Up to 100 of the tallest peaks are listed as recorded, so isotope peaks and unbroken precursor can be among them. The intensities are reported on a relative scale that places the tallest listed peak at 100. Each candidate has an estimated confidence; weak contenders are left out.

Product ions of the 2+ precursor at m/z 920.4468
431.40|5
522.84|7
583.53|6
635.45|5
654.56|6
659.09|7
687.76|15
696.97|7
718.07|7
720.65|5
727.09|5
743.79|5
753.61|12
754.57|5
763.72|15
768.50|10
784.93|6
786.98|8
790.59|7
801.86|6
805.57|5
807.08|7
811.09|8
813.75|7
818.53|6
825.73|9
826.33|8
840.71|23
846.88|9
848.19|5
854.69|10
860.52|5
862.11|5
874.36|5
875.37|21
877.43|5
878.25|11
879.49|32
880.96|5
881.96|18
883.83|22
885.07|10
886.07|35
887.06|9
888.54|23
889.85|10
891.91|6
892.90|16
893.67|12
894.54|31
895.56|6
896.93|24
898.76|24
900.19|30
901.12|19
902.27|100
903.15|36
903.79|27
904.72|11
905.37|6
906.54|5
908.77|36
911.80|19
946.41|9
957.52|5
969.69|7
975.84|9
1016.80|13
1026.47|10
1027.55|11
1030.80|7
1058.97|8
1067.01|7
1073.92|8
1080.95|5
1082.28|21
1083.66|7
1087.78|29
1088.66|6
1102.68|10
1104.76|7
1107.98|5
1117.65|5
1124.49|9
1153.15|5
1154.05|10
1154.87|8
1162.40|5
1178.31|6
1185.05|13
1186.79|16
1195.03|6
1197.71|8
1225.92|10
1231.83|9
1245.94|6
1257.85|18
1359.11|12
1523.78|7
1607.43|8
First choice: [Acetyl]-ASSGHTAVAITDNPATER 0.99
PTMs: acetylation on the N-terminus; Chemical formula: C75H122N24O30; Calculated monoisotopic mass: 1838.8759 Da; Backbone bonds with an ion: 7 of 17; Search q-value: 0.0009; Protein: Amino acid transporter transmembrane domain-containing protein (SELMODRAFT_164943, D8QS69); Taxon: Selaginella moellendorffii
Fragment annotation: y6 = 687.76; y8 = 903.79; y9 = 1016.80; y10 = 1087.78; y11 = 1186.79; y12 = 1257.85; y13 = 1359.11; b6 = 583.53; b7 = 654.56; b8 = 753.61; precursor-H2O 2+ = 911.80; b8 iso1 = 754.57; y8 iso1 = 904.72; y10 iso1 = 1088.66

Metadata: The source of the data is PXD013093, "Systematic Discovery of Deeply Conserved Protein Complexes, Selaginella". organism=Selaginella moellendorffii. Sample conditions: run type: fraction series; material: green tissue; extract: native protein extract, size exclusion chromatography; fraction: SEC fraction 03. The proteins had been digested by trypsin. The experiment used Orbitrap Fusion Lumos as its mass spectrometer. MS2 resolution: low (0.5 m/z tolerance).